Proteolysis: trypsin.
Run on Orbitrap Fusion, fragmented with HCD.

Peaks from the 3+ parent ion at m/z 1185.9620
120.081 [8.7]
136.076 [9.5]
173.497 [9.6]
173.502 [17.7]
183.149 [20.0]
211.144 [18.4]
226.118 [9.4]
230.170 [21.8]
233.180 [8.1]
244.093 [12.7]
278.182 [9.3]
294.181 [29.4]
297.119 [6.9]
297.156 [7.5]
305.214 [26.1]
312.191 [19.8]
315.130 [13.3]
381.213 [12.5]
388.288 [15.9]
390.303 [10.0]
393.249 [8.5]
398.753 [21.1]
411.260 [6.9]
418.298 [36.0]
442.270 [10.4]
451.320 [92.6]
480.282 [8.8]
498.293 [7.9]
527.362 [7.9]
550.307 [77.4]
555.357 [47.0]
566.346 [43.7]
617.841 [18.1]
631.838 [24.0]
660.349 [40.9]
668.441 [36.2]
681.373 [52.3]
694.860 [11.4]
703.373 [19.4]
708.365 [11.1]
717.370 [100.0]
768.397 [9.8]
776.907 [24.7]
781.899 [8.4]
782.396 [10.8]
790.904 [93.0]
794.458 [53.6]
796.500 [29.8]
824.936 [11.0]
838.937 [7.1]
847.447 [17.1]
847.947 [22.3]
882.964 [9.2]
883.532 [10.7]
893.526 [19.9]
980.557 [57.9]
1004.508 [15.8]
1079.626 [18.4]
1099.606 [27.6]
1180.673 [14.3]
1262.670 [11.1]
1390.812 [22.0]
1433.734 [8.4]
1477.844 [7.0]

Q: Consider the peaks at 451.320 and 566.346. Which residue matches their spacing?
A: Difference 115.026, in line with aspartate (D) (residue mass 115.027).

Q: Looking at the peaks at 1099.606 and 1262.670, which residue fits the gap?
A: Taking the difference yields 163.064, in agreement with tyrosine (Y), residue mass 163.063.

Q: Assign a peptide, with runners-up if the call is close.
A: [TMTpro]-LHLQSTDYGNFLANEASPLTVSVIDDK[TMTpro]
Probability: 0.99
Could also be: none in contention

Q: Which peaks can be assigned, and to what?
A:
451.320  y1 +K[TMTpro]
566.346  y2 +D
681.373  y3 +D
794.458  y4 +I
893.526  y5 +V
980.557  y6 +S
1079.626  y7 +V
1180.673  y8 +T
1390.812  y10 +PL
1477.844  y11 +S
418.298  b1 +[TMTpro]-L
555.357  b2 +H
278.182  b2^2
668.441  b3 +L
796.500  b4 +Q
398.753  b4^2
883.532  b5 +S
442.270  b5^2
1099.606  b7 +TD
550.307  b7^2
1262.670  b8 +Y
631.838  b8^2
660.349  b9^2 +G
1433.734  b10 +N
717.370  b10^2
790.904  b11^2 +F
847.447  b12^2 +L
882.964  b13^2 +A
1004.508  b15^2 +NE
708.365  b10-18^2
781.899  b11-18^2
782.396  b11-17^2
838.937  b12-17^2
390.303  a1
527.362  a2
183.149  internal PL-28
211.144  internal PL
244.093  internal NE
294.181  internal PLT-18
297.119  internal ANE-18
312.191  internal PLT
315.130  internal ANE
411.260  internal PLTV
498.293  internal PLTVS
120.081  immonium F
136.076  immonium Y
305.214  whole tag
847.947  b12^2 iso1

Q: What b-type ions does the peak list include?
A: b1, b2, b3, b4, b5, b7, b8, b9, b10, b11, b12, b13 and b15.

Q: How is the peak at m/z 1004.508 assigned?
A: m/z 1004.508 = b15^2; the first 15 residues (LHLQSTDYGNFLANE), charge 2+.